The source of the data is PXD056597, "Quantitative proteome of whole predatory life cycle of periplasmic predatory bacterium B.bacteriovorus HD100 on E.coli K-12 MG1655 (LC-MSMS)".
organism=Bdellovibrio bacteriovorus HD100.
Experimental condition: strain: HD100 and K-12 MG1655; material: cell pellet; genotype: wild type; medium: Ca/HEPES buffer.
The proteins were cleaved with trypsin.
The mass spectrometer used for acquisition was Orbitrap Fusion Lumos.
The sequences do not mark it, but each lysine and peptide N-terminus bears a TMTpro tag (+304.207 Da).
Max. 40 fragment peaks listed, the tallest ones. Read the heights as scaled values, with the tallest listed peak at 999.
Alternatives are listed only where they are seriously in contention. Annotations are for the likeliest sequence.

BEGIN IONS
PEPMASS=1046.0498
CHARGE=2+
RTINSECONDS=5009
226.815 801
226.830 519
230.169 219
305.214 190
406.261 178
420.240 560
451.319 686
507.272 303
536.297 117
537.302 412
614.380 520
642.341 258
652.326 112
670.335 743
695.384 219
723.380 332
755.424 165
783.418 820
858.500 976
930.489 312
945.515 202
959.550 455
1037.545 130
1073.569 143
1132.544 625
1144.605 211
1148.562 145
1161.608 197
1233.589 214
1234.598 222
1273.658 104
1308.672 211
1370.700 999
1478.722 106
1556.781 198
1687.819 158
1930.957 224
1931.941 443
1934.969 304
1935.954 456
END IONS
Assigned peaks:
451.32	y_1
614.38	y_2
858.50	y_4
959.55	y_5
1161.61	y_7
1308.67	y_8
420.24	b_1
507.27	b_2
670.34	b_3
783.42	b_4
930.49	b_5
1132.54	b_7
1233.59	b_8
652.33	b_3-H2O
642.34	a_3
755.42	a_4
305.21	cleaved tag
1234.60	b_8 13C
Putative IDs:
1. DSYIFSDTPFYK: 99%
Share of listed intensity explained: 53%
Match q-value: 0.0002
Source protein: PLD phosphodiesterase domain-containing protein (Bd1257, Q6MNJ6)
Location: 461-472
Taxon: Bdellovibrio bacteriovorus
Residues the ladder does not order: S6-D7, P9-F10
Probably mixed in: TMWPEAGAPGAFIAVDR (2+), giving b_2 537.30, b_3 723.38, y_9 945.52, y_11 1073.57, y_12 1144.61, b_8 1148.56, y_14 1370.70, y_15 1556.78, y_16 1687.82